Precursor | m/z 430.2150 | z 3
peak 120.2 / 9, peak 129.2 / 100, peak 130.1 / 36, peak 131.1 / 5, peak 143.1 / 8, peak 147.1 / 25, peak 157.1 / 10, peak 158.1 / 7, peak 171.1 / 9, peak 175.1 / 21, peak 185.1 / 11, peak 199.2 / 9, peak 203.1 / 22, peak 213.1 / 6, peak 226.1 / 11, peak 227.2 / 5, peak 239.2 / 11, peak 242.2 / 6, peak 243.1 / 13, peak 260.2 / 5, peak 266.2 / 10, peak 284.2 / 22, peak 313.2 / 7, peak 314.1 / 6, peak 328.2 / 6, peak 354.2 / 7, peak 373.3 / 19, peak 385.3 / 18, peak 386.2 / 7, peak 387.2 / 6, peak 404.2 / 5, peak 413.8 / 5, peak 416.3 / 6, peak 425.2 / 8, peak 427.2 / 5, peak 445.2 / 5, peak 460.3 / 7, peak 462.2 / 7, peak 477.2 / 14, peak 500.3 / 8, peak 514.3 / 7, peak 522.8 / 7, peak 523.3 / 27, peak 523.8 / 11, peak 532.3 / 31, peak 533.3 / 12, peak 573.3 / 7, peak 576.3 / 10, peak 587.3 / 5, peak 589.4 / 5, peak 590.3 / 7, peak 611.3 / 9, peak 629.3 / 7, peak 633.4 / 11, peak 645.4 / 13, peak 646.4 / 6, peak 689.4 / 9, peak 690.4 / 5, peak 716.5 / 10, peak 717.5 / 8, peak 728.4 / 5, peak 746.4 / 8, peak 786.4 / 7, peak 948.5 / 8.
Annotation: 147.1 = y1 +K, 284.2 = y2 +H, 385.3 = y3 +T, 532.3 = y4 +F, 645.4 = y5 +I, 716.5 = y6 +A, 587.3 = y10^2, 203.1 = b2 +DS, 445.2 = b4 +QN, 573.3 = b5 +Q, 129.2 = y1-18, 266.2 = y2-18, 514.3 = y4-18, 413.8 = y7-18^2, 185.1 = b2-18, 313.2 = b3-18, 427.2 = b4-18, 175.1 = a2, 120.2 = F immonium, 386.2 = y3 iso1, 533.3 = y4 iso1, 646.4 = y5 iso1
Best hit: DSQNQAIFTHK (almost certain)
Elemental formula: C55H85N17O19
Calculated mass: 1287.6208 Da
Error: +1.9 ppm
Explained intensity: 48%
Bonds covered: 9 of 10
Protein: Glutamate--tRNA ligase (gltX, A9A423)
Protein positions: 559-569
Taxon: Nitrosopumilus maritimus
Precursor neutral mass: 1287.623 Da

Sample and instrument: In terms of species, the sample is from Nitrosopumilus maritimus SCM1. Recorded for this sample: strain: SCM1; material: whole cells; medium: trace metal clean medium with 1 mM ammonia. Proteins were proteolysed with trypsin. Mass spectrometer: Orbitrap Fusion. Fragment m/z values are accurate only to about 0.5.